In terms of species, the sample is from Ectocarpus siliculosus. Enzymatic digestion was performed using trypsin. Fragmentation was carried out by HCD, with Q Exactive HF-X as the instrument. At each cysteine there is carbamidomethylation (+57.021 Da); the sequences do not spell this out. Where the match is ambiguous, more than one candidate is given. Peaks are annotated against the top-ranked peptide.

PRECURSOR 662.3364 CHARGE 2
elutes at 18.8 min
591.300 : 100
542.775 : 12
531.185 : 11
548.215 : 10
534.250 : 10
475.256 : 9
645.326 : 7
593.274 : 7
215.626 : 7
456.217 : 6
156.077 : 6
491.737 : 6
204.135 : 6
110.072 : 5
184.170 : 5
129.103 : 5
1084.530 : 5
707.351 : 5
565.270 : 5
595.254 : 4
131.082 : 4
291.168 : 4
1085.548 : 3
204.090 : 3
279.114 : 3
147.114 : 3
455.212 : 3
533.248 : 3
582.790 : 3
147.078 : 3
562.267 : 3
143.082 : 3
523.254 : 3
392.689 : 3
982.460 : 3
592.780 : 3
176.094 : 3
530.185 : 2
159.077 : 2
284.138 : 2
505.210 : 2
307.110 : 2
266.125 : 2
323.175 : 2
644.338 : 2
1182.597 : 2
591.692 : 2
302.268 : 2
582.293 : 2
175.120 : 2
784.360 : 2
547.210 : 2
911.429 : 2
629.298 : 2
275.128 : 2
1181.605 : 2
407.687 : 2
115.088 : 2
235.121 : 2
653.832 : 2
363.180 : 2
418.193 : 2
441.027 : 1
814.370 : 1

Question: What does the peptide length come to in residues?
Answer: Residues: 13.

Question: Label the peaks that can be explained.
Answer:
147.114: y1 +K
204.135: y2 +G
291.168: y3 +S
475.256: y5 +PS
1084.530: y10
542.775: y10²⁺
1181.605: y11 +P
591.300: y11²⁺
143.082: b2 +AA
129.103: y1-H2O
582.293: y11-H2O²⁺
582.790: y11-NH3²⁺
115.088: a2
653.832: precursor-NH3²⁺
323.175: int. PPQ
707.351: int. PPQQQQ

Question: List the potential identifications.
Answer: {"AAPPQQQQPSSGK": "secure"}

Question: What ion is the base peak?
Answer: The signal at m/z 591.300 is annotated y11²⁺: the last 11 residues (PPQQQQPSSGK), charge 2+.

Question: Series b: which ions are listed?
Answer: b2.